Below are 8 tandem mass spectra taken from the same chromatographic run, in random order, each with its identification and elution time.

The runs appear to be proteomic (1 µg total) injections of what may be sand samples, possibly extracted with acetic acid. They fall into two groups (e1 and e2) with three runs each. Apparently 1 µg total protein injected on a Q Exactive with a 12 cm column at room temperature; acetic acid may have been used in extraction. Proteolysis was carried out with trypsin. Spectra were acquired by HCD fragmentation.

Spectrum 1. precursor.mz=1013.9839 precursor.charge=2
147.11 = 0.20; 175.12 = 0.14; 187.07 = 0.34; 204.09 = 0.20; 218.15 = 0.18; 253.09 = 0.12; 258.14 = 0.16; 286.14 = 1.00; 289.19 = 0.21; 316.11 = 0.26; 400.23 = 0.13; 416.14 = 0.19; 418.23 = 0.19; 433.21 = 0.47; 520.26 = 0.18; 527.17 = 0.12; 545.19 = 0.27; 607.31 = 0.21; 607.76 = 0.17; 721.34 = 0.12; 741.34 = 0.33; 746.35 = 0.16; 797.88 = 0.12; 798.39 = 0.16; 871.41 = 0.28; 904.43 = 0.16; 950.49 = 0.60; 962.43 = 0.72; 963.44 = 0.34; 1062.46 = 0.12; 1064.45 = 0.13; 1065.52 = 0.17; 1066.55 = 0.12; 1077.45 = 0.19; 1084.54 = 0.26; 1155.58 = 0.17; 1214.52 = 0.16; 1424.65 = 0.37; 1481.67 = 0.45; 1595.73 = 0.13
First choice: DAVFIGPLHDPC[Carbamidomethyl]TADEAAK 99%
Peak assignments: y1 147.11, b2 187.07, y2 218.15, int(HD) 253.09, a3 258.14, b3 286.14, y3 289.19, int(ADE) 316.11, y4 418.23, b4 433.21, y11++ 607.76, y14++ 741.34, y15++ 797.88, y15++ M+1 798.39, y16++ 871.41, y9 962.43, y10 1077.45, y11 1214.52, y13 1424.65, y14 1481.67
Elution time: 46.7 minutes

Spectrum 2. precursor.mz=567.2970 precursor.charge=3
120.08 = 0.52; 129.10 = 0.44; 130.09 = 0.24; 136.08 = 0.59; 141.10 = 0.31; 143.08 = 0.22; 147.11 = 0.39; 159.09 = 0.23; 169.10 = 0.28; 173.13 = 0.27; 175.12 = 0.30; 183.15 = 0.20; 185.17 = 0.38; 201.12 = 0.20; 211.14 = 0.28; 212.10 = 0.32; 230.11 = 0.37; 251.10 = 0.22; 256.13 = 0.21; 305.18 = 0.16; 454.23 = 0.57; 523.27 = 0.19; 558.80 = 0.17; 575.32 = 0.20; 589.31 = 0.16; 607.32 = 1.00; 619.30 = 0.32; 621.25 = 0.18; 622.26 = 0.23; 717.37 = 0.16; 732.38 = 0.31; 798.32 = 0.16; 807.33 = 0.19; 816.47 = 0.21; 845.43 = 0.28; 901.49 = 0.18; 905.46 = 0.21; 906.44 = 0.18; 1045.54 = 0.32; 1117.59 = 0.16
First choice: GSTQIPASLQQHFSAK 99%
Peak assignments: immonium F 120.08, y1-H2O 129.10, y1-NH3 130.09, y1 147.11, y2-NH3 201.12, int(PAS) 256.13, y3 305.18, y9++ 523.27, y10++ 558.80, y5 589.31, y11++ 607.32, y6 717.37, y7 845.43, y9 1045.54
Elution time: 35.3 minutes

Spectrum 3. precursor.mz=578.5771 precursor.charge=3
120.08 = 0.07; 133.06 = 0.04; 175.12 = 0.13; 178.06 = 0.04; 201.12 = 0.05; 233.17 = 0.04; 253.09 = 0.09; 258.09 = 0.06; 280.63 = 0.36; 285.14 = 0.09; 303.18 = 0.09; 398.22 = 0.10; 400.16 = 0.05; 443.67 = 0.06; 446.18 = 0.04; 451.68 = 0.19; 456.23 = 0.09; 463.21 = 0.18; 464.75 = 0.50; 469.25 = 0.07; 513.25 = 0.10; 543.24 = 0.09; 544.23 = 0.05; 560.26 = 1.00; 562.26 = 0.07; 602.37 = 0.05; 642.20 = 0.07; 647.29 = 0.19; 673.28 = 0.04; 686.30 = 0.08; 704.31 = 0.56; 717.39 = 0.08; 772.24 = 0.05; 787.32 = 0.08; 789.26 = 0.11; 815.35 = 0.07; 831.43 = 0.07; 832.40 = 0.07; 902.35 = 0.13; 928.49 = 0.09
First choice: IFHDC[Carbamidomethyl]NDQGSPC[Carbamidomethyl]QR 99%
Peak assignments: immonium F 120.08, y1 175.12, a2 233.17, int(HD) 253.09, int(PC[Carbamidomethyl]) 258.09, y4++ 280.63, int(FH) 285.14, y2 303.18, b3 398.22, int(FHD) 400.16, y3-NH3 446.18, b7++ 451.68, y3 463.21, b4 513.25, y4-NH3 543.24, y4 560.26, y5 647.29, b5 673.28, y6-H2O 686.30, y6 704.31, b6 787.32, y7-NH3 815.35, b7 902.35
Elution time: 13.7 minutes

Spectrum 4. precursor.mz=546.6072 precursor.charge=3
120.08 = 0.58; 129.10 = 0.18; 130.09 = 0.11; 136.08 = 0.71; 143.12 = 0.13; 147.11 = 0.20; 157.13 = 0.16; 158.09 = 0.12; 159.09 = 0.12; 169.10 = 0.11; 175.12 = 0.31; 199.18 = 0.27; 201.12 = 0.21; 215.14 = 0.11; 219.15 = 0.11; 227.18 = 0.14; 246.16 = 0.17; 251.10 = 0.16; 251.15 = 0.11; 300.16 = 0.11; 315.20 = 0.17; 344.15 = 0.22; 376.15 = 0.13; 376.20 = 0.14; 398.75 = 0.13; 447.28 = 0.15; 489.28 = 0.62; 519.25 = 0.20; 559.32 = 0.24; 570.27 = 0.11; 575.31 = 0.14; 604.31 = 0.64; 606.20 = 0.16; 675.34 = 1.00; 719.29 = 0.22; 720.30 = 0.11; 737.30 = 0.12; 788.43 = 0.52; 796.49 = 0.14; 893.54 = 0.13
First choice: LDDYETILADLNSR 99%
Peak assignments: immonium Y 136.08, y1-NH3 158.09, y1 175.12, int(IL-CO) 199.18, a2 201.12, int(TI) 215.14, int(IL) 227.18, int(LAD) 300.16, b3 344.15, y3 376.20, y4 489.28, y5 604.31, y6 675.34, b6-H2O 719.29, b6 737.30, y7 788.43
Elution time: 70.0 minutes

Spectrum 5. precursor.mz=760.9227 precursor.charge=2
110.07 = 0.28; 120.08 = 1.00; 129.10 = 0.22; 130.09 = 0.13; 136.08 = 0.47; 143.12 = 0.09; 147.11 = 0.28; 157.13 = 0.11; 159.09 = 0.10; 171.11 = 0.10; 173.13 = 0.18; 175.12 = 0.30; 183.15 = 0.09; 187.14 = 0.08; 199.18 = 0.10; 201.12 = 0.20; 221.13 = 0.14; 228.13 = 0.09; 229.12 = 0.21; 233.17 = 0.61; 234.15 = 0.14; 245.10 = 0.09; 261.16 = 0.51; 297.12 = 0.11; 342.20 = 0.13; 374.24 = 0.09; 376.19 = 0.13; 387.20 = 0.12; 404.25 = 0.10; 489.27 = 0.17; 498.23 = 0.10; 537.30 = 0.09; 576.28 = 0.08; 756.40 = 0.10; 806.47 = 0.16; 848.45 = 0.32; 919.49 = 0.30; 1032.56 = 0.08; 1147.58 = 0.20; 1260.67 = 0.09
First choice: FLIDLASGGTAAAVSK 99%
Peak assignments: immonium F 120.08, y1-H2O 129.10, y1-NH3 130.09, int(AV-CO) 143.12, y1 147.11, int(AV) 171.11, int(ID-CO) 201.12, int(ID) 229.12, a2 233.17, y2 234.15, b2 261.16, int(LID) 342.20, b3 374.24, y4 404.25, b4 489.27, y10 848.45, y11 919.49, y12 1032.56, y13 1147.58, y14 1260.67
Elution time: 65.1 minutes

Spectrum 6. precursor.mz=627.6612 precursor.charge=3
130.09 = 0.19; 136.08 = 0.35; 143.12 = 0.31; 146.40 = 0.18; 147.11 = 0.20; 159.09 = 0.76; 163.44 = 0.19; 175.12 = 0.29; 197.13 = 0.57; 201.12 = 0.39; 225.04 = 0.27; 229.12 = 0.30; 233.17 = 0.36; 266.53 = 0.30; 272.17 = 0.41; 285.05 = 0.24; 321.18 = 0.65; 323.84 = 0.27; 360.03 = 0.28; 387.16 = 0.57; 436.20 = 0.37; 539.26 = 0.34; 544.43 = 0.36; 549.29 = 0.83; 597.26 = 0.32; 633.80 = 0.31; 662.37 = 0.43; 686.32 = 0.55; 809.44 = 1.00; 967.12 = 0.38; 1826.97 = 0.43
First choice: EAWIDAVSSLFLLDSSK 99%
Peak assignments: y1-NH3 130.09, y1 147.11, immonium W 159.09, int(SL) 201.12, int(ID) 229.12, y3 321.18, y4 436.20, y5 549.29, b5-H2O 597.26, y6 662.37, b6 686.32, y7 809.44
Elution time: 98.0 minutes

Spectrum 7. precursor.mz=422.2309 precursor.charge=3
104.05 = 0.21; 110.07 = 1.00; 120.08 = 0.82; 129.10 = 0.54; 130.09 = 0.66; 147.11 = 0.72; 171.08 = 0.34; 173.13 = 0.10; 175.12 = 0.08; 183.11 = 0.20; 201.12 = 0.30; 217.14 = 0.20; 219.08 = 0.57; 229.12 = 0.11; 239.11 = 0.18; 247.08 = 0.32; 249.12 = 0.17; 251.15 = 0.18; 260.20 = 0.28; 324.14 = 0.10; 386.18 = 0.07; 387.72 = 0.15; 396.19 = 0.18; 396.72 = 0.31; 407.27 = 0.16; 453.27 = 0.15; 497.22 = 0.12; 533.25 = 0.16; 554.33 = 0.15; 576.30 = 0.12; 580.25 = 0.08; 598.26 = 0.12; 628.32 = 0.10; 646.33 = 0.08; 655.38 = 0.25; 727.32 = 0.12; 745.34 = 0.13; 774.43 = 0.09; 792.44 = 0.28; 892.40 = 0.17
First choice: LDMLHTFFLK 99%
Peak assignments: immonium M 104.05, immonium H 110.07, immonium F 120.08, y1-H2O 129.10, y1-NH3 130.09, y1 147.11, a2 201.12, int(DM-CO) 219.08, b2 229.12, int(HT) 239.11, int(DM) 247.08, int(TF) 249.12, int(LH) 251.15, y2 260.20, int(HTF) 386.18, y6-H2O++ 387.72, int(TFF) 396.19, y6++ 396.72, y3 407.27, y7++ 453.27, int(DMLH) 497.22, int(HTFF) 533.25, y4 554.33, y9++ 576.30, y5 655.38, y6-H2O 774.43, y6 792.44
Elution time: 68.2 minutes

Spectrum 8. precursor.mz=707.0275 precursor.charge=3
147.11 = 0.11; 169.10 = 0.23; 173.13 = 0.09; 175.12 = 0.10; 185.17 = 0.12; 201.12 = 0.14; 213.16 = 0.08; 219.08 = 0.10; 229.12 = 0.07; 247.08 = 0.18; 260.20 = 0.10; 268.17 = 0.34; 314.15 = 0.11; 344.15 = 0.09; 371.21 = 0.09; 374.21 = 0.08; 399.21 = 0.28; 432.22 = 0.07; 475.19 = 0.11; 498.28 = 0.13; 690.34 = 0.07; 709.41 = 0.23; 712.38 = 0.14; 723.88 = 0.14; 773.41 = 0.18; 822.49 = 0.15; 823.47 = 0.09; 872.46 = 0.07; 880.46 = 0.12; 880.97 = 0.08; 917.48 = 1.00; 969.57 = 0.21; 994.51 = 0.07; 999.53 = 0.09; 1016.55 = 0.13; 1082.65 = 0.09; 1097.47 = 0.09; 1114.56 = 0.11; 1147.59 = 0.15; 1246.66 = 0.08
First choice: MDLDVVGHYSRPDVFQLK 99%
Peak assignments: y1 147.11, a2 219.08, b2 247.08, y2 260.20, y4++ 268.17, int(DLD) 344.15, b4 475.19, y12++ 723.88, y13++ 773.41, y15++ 880.46, y17++ 994.51
Elution time: 57.9 minutes